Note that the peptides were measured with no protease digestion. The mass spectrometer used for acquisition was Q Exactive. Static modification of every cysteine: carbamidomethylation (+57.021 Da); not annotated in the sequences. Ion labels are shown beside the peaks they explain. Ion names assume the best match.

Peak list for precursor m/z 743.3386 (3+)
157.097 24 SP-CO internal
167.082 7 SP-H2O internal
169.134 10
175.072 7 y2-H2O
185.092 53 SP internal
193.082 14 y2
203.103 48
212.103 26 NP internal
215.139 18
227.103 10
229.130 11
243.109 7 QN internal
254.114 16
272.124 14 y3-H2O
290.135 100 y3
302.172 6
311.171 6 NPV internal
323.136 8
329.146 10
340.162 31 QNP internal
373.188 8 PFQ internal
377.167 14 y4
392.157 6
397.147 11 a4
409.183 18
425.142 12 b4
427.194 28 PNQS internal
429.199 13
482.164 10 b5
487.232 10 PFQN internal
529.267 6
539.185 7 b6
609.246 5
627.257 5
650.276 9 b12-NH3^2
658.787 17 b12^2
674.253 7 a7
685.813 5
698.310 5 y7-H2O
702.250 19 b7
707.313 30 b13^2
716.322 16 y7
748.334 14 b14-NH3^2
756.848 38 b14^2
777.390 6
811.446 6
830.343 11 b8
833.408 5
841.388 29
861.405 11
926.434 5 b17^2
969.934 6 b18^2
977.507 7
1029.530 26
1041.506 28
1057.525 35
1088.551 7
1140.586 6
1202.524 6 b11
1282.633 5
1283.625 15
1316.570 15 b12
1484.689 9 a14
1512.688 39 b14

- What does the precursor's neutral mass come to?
  Mass (neutral) 2226.994 Da, computed as (m/z − 1.00728) × 3.

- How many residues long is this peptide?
  Its length is 21 residues.

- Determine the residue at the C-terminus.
  Serine, i.e. S.

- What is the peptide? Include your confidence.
  DDGHGGYKPFQNPVPNQSPSS - 99%

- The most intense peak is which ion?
  For m/z 290.135, the assignment is y3: the last 3 residues (PSS), charge 1+.